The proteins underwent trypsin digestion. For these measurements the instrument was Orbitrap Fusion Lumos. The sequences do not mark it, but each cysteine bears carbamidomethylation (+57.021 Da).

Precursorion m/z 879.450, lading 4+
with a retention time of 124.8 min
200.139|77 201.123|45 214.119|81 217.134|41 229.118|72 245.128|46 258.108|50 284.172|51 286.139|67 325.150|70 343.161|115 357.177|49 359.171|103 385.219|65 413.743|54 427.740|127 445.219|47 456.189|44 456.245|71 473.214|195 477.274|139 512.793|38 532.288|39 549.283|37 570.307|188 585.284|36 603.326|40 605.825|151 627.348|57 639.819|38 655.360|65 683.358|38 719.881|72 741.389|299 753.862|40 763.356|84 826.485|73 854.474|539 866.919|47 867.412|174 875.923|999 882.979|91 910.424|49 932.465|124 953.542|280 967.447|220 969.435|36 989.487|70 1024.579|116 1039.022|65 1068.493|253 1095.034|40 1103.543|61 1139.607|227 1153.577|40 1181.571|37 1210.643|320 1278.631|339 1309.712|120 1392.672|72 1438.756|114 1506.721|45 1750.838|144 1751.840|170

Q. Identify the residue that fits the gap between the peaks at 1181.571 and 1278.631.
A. The gap amounts to 97.060; the matching residue is proline (P) at residue mass 97.053.

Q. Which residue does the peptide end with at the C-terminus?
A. K, lysine.

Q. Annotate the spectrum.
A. 875.923 is y15++; 854.474 is b7+; 1278.631 is y11+; 1210.643 is b11+; 741.389 is b6+; 953.542 is b8+; 1068.493 is y9+; 1139.607 is b10+; 967.447 is y8+; 473.214 is int(PFNN); 570.307 is b10++; 867.412 is y15-NH3++; 1751.840 is y15+ isotope; 605.825 is b11++; 1750.838 is y15+; 477.274 is b8++; 427.740 is b7++; 932.465 is y16++; 1309.712 is b12+; 1024.579 is b9+; 343.161 is int(EVN); 1438.756 is b13+; 359.171 is int(PFN); 882.979 is b16++; 763.356 is y6+; 214.119 is int(VN); 229.118 is int(DI); 719.881 is b13++; 1392.672 is y12+; 456.245 is int(ENLV); 325.150 is int(EVN-H2O); 989.487 is y17++; 286.139 is int(VAD); 1039.022 is y18++; 655.360 is b12++; 385.219 is b3+; 1103.543 is y19++; 627.348 is b5+; 284.172 is y2+; 258.108 is int(ADA); 357.177 is int(IEN); 910.424 is y7+; 866.919 is y15-H2O++; 245.128 is int(PF); 1506.721 is y13+; 201.123 is int(DI-CO); 217.134 is int(PF-CO); 753.862 is y13++; 1095.034 is y19-NH3++; 603.326 is y5+; 532.288 is y4+; 639.819 is y11++; 512.793 is b9++; 1181.571 is y10+

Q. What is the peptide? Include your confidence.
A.
#1 IRDIENLVADAVEVNIPFNNPITGFCAFTHK, 99%